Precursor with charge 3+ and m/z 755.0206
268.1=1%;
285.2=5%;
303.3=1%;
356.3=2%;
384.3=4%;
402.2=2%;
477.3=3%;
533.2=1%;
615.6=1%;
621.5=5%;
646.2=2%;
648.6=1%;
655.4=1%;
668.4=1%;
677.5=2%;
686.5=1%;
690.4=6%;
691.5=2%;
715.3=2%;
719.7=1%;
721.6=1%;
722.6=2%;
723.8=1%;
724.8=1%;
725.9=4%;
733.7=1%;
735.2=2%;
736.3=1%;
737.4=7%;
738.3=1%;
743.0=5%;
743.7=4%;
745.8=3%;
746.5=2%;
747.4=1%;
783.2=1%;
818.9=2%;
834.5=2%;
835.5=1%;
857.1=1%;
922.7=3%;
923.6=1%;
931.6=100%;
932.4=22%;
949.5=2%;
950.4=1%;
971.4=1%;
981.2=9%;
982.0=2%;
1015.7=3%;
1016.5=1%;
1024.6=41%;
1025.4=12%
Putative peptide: SQSVPQSVDRTEDSTLDNER (confidence 99%)
Mods: none
Molecular formula: C89H147N29O40
Calculated monoisotopic mass: 2262.0360 Da
Precursor mass error: +1.7 ppm
Explained intensity: 62%
Cleavages seen: 6 of 19
Precursor neutral mass: 2262.040 Da
Identified fragments: 285.2 = b3-H2O+, 384.3 = b4-H2O+, 621.5 = y16+++, 725.9 = y12++, 818.9 = y14++, 922.7 = y16-H2O++, 931.6 = y16++, 949.5 = y8+, 950.4 = y8+ iso1, 981.2 = y17++, 1015.7 = y18-H2O++, 1024.6 = y18++

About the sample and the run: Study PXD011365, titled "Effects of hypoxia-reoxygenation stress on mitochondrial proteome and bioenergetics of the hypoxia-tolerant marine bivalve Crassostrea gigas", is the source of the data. Biological source: Magallana gigas. Conditions of this sample: material: gill mitochondria; extract: phosphoprotein-enriched mitochondrial proteins. Protease: trypsin. Fragment m/z values are accurate only to about 0.5.